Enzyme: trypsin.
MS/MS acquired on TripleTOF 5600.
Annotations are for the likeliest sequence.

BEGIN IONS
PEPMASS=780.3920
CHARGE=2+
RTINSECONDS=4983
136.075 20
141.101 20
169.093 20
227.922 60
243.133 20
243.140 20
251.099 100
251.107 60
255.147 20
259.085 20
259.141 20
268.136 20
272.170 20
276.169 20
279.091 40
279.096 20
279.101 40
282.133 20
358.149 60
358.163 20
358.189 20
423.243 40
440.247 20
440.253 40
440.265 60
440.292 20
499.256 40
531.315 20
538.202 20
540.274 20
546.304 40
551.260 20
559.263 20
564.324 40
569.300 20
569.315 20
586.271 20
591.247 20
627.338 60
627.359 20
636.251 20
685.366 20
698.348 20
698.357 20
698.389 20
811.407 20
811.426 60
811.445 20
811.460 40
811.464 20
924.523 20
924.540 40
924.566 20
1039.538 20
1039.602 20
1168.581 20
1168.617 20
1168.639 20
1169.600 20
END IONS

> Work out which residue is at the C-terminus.
That is arginine (R).

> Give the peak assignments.
- y2 +PR, 272.170
- y4 +PA, 440.265
- y5 +E, 569.300
- y6 +E, 698.348
- y7 +L, 811.426
- y8 +I, 924.523
- y9 +D, 1039.538
- y10 +E, 1168.581
- b2 +DY, 279.096
- b5 +LED, 636.251
- y2-NH3, 255.147
- y4-NH3, 423.243
- a2, 251.099
- imm Y, 136.075

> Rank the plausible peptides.
DYLEDILEEPAPR
Probability: 0.99
Other contenders: none

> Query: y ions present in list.
y2, y4, y5, y6, y7, y8, y9 and y10.

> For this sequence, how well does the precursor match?
m/z calculated: 780.3830. Resulting error: +11.5 ppm.

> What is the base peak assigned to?
m/z 251.099 is assigned as a2, that is, the first 2 residues (DY), charge 1+, minus CO.

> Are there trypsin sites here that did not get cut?
Zero missed sites.